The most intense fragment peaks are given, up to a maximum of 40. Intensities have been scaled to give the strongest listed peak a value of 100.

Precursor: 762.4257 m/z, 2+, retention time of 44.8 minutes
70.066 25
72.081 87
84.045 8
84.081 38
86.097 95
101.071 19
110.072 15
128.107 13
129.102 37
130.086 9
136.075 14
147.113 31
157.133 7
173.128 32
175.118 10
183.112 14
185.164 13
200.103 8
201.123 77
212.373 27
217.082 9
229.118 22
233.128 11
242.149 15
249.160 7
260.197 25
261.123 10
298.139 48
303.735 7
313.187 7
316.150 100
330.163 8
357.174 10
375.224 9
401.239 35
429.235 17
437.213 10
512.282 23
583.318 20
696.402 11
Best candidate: VTDIQATVLAHDIK
Confidence: 99%
Chemical formula: C67H114N18O22; Calculated monoisotopic mass: 1522.8355 Da; Intensity explained: 85%; Bond coverage: 9 of 13; Protein: Ribonuclease Y (rny, A0A3F3HFS2); Residues: 477-490
Fragment annotation:
m/z 147.113: y1
m/z 260.197: y2
m/z 375.224: y3
m/z 512.282: y4
m/z 583.318: y5
m/z 696.402: y6
m/z 201.123: b2
m/z 316.150: b3
m/z 429.235: b4
m/z 129.102: y1-18
m/z 130.086: y1-17
m/z 183.112: b2-18
m/z 298.139: b3-18
m/z 173.128: a2
m/z 401.239: a4
m/z 200.103: int(QA)
m/z 217.082: int(TD)
m/z 229.118: int(DI)
m/z 242.149: int(IQ)
m/z 313.187: int(IQA)
m/z 330.163: int(TDI)
m/z 357.174: int(DIQ)
m/z 437.213: int(LAHD)
m/z 72.081: V immonium
m/z 84.045: Q-17 immonium
m/z 84.081: K-17 immonium
m/z 86.097: L/I immonium
m/z 101.071: Q immonium
m/z 110.072: H immonium

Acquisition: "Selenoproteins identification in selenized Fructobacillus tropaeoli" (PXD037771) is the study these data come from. The sample analysed here came from Fructobacillus tropaeoli. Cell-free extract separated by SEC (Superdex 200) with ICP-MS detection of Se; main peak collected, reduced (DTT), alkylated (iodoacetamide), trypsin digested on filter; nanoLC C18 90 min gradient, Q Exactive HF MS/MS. Sample details: strain: CRL 2034; material: cell-free extract; medium: MRSf; time: 24 h growth; extract: size-exclusion chromatography selenium peak fraction, trypsin digest. Digest: trypsin. Note that the data were acquired on Q Exactive HF with HCD fragmentation.